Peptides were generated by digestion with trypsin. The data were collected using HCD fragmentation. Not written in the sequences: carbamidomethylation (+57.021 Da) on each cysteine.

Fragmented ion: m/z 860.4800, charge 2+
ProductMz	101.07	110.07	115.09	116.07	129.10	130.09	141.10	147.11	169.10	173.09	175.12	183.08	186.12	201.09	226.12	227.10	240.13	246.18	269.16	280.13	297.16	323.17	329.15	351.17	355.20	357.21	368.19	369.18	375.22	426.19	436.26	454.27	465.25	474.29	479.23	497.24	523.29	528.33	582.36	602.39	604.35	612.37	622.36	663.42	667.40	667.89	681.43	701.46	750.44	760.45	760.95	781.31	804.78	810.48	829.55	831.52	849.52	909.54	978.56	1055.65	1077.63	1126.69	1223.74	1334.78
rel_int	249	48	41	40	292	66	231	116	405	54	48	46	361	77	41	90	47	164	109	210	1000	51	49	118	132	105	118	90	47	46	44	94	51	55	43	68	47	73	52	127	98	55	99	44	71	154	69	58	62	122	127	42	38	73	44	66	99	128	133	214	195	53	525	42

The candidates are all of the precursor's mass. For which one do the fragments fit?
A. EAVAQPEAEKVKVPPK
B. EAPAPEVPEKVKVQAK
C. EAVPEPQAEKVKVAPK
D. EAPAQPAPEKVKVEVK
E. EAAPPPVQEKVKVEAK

Option D.

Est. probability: 90%
Ion assignments: immonium Q (101.07) | y1-H2O (129.10) | y1-NH3 (130.09) | y1 (147.11) | a2 (173.09) | b2-H2O (183.08) | b2 (201.09) | internal APA (240.13) | y2 (246.18) | b3-H2O (280.13) | internal PAQ (297.16) | b4-H2O (351.17) | internal PEK (355.20) | y3-H2O (357.21) | internal APAQ (368.19) | b4 (369.18) | y3 (375.22) | internal PEKV (454.27) | internal PAQPA (465.25) | y4 (474.29) | b5-H2O (479.23) | b5 (497.24) | internal PAPEK (523.29) | y9++ (528.33) | internal PEKVK (582.36) | y5 (602.39) | y11++ (612.37) | internal PAPEKV (622.36) | y12-H2O++ (667.40) | y12-NH3++ (667.89) | internal PEKVKV (681.43) | y6 (701.46) | y14++ (760.45) | y14++ iso1 (760.95) | y7 (829.55) | y9 (1055.65) | y10 (1126.69) | y11 (1223.74) | y12-NH3 (1334.78)